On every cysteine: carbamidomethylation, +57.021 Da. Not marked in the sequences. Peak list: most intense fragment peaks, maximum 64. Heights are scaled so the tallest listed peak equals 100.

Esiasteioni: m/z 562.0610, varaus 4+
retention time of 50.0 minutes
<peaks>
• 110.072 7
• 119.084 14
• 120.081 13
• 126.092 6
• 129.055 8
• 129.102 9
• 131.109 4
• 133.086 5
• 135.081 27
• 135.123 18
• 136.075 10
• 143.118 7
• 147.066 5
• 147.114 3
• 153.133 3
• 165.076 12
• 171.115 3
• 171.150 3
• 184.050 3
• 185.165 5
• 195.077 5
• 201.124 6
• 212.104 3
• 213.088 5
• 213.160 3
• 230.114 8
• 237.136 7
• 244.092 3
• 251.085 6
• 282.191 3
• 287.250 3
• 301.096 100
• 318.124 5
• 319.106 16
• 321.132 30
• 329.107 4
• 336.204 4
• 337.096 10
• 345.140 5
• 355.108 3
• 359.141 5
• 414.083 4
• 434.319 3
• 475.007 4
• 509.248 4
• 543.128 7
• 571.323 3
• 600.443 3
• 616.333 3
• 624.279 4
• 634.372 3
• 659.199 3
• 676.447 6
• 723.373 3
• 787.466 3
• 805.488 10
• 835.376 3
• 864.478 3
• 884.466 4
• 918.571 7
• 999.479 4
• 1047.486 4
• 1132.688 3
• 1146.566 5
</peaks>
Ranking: {"TQDPAK(+6.02)APNSPDVLEIEFK(+6.02)K(+6.02)": "90%"}
Formula: C81[13C]18H159N25O33
Theoretical neutral mass: 2244.2136 Da
Precursor mass error: +0.6 ppm
Explained intensity: 19%
Bond coverage: 8 of 19
Species: Mus musculus
Order not shown by the fragments: T1-Q2, P4-V13, I16-E17
Matched peaks: 135.12 is y1-H2O; 120.08 is imm. F; 805.49 is y6; 230.11 is b2; 918.57 is y7; 676.45 is y5; 213.09 is b2-NH3; 345.14 is b3; 999.48 is b10-NH3; 153.13 is y1; 434.32 is y3; 212.10 is b2-H2O; 287.25 is y2; 787.47 is y6-H2O; 634.37 is y17(3+)

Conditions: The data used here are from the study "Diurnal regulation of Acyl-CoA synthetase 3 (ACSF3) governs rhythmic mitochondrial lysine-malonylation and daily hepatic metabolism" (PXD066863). Sample: Mus musculus. Experimental condition: material: liver; genotype: Acsf3 knockdown (sh-Acsf3); time: 21 hour; extract: anti-malonyl-lysine antibody enrichment; spike-in: heavy SILAC liver reference mix. Cleavage enzyme: trypsin. Instrument: Orbitrap Exploris 480 (fragmentation by HCD).